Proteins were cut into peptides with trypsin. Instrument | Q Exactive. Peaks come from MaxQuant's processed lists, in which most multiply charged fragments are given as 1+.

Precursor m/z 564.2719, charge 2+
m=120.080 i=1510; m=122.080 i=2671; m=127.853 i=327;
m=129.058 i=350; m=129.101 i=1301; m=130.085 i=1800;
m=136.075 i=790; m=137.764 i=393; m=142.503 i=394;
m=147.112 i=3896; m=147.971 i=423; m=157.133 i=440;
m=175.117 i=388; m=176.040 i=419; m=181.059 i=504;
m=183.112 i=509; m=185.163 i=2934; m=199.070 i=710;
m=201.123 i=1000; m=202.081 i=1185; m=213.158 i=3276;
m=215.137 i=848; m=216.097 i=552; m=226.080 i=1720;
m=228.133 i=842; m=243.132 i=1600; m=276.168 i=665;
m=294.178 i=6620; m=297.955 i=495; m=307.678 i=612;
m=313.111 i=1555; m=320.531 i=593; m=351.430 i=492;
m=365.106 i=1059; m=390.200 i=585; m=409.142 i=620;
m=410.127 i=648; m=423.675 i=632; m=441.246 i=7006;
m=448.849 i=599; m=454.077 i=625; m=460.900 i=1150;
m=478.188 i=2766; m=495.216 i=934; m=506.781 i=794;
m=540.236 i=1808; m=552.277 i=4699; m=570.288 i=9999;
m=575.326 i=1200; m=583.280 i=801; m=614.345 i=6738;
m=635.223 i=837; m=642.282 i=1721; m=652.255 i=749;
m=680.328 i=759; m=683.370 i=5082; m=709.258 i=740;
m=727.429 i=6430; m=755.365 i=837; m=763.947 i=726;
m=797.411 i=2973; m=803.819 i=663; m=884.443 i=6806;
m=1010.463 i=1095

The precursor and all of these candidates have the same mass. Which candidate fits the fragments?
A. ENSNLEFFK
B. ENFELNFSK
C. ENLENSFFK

A, ENSNLEFFK. Matched b and y ions stand at 7 for A, 2 for B and 4 for C.

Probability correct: 0.99
Ion assignments:
y1 147.112
y2 294.178
y3 441.246
y4 570.288
y5 683.370
y6 797.411
y7 884.443
y1-H2O 129.101
y1-NH3 130.085
y2-H2O 276.168
y4-H2O 552.277
b2-H2O 226.080
b3-H2O 313.111
b5-H2O 540.236
a2 216.097
internal NS 202.081
internal LE-CO 215.137
internal NL 228.133
internal LE 243.132
internal LEF 390.200
immonium F 120.080